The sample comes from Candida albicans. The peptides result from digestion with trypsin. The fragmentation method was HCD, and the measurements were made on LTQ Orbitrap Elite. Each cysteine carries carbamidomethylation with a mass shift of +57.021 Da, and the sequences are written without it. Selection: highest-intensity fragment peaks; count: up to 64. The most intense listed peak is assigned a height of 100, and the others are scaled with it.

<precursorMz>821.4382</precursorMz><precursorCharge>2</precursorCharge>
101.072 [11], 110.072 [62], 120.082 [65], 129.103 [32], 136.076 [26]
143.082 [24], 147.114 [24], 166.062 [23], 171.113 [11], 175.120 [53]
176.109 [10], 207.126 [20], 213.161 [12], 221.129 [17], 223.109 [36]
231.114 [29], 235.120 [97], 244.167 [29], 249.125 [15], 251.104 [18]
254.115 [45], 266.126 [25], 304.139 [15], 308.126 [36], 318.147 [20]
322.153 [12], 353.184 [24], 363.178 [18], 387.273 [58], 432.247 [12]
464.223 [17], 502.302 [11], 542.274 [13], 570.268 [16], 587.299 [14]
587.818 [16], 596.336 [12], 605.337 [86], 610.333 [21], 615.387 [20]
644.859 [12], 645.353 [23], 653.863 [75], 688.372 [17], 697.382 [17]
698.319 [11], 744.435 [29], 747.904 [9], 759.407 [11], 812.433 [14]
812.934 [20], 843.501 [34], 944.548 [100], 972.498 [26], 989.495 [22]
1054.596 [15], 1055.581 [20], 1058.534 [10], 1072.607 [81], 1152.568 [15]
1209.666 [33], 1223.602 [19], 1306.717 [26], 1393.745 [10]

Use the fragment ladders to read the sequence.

The neutral mass of the precursor (m/z 821.4382, 2+) is 1640.862 Da.

y series, read from the C-terminus, beginning at water plus a proton (19.018):
y1 175.120: +156.102 = R
y3 387.273: +212.153 = tentatively L/I + V, order unknown
y4 502.302: +115.029 = D
y5 615.387: +113.085 = L/I
y6 744.435: +129.048 = E
y7 843.501: +99.066 = V
y8 944.548: +101.047 = T
y9 1072.607: +128.059 = Q
y10 1209.666: +137.059 = H
y11 1306.717: +97.051 = P
y12 1393.745: +87.028 = S
Remainder from the last y ion to MH+: 248.12 = tentatively F + T, order unknown

b series, read from the N-terminus, starting from a proton (1.007):
b2 249.125: +248.118 = tentatively F + T, order unknown
b ion 570.268: +321.143 = an unresolved gap

That gives {248.118}SPHQTVELD{212.153}R; these steps do not settle the rest. Mass does not tell L from I, so L stands for either.

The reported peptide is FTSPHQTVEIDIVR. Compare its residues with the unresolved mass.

- FT: calculated 248.116, observed 248.118
- IV: calculated 212.152, observed 212.153
Its calculated mass is 1640.852 Da, and the precursor gives 1640.862.

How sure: firm
Peak assignments: 944.548 [y8+]; 235.120 [internal-PH]; 605.337 [y10++]; 1072.607 [y9+]; 653.863 [y11++]; 120.082 [Imm-F]; 110.072 [Imm-H]; 387.273 [y3+]; 175.120 [y1+]; 843.501 [y7+]; 1209.666 [y10+]; 231.114 [b2-H2O+]; 744.435 [y6+]; 1306.717 [y11+]; 266.126 [internal-HQ]; 645.353 [y11-NH3++]; 318.147 [b3-H2O+]; 615.387 [y5+]; 1055.581 [y9-NH3+]; 207.126 [internal-PH-CO]; 812.934 [precursor-H2O++ isotope]; 363.178 [internal-PHQ]; 697.382 [y12++]; 688.372 [y12-H2O++]; 221.129 [a2+]; 570.268 [b5+]; 249.125 [b2+]; 1054.596 [y9-H2O+]; 812.433 [precursor-H2O++]; 542.274 [a5+]; 644.859 [y11-H2O++]; 322.153 [internal-SPH]; 213.161 [internal-IV]; 596.336 [y10-H2O++]; 101.072 [Imm-Q]; 502.302 [y4+]; 1393.745 [y12+]; 747.904 [y13++]